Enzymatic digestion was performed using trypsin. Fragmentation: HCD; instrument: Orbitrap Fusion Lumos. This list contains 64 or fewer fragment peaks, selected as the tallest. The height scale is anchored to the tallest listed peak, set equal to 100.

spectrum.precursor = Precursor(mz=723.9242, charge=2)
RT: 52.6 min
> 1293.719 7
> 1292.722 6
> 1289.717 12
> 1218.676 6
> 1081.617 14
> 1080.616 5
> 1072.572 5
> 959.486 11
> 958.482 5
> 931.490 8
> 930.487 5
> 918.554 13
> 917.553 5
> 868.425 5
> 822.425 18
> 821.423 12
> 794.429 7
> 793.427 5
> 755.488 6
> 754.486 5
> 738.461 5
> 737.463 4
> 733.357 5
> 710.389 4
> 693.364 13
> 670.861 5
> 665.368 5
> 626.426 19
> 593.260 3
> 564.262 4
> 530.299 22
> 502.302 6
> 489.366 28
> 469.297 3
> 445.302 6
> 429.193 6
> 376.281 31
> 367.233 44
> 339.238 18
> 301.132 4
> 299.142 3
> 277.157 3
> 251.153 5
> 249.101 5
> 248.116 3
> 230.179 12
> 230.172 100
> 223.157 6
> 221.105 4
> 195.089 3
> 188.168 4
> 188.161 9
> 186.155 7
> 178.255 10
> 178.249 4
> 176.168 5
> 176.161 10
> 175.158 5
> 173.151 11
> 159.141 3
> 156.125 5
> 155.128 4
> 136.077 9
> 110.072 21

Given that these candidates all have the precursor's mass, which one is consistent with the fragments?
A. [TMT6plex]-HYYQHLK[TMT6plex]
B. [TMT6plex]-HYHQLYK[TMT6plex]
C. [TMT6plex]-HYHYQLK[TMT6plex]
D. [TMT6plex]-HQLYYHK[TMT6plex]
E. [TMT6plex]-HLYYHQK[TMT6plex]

A; [TMT6plex]-HYYQHLK[TMT6plex]. Matched b and y ions: 11 for A, 5 for B, 7 for C, 3 for D and 3 for E.

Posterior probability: 0.99
Fragment matches: 110.072 -> H immonium; 136.077 -> Y immonium; 230.172 -> intact tag; 339.238 -> a(1); 367.233 -> b(1); 376.281 -> y(1); 429.193 -> int(YQH); 489.366 -> y(2); 502.302 -> a(2); 530.299 -> b(2); 626.426 -> y(3); 665.368 -> a(3); 693.364 -> b(3); 737.463 -> y(4)-NH3; 754.486 -> y(4); 793.427 -> a(4); 821.423 -> b(4); 917.553 -> y(5); 930.487 -> a(5); 958.482 -> b(5); 1080.616 -> y(6)